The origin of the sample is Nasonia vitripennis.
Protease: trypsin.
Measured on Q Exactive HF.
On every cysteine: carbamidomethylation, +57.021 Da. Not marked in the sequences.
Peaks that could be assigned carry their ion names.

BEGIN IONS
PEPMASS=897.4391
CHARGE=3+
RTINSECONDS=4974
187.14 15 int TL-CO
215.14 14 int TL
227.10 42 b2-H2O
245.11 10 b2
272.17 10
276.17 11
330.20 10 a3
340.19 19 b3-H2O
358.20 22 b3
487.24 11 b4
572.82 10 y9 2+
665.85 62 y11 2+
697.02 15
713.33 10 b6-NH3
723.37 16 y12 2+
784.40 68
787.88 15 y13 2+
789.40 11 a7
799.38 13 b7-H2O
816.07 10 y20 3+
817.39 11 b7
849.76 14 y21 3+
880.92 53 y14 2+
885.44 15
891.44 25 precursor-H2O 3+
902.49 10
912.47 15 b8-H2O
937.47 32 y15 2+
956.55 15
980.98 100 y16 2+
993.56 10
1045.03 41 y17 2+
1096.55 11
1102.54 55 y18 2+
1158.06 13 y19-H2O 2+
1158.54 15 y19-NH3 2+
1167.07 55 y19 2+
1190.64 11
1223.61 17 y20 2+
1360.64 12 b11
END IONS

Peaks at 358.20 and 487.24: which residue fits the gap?
Spacing 129.04 -> glutamate (E), residue mass 129.04.

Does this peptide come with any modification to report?
Yes, it bears acetylation on the N-terminus.

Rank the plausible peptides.
(ac)-TTLEDKSIWEDGEETLREEVLR 90%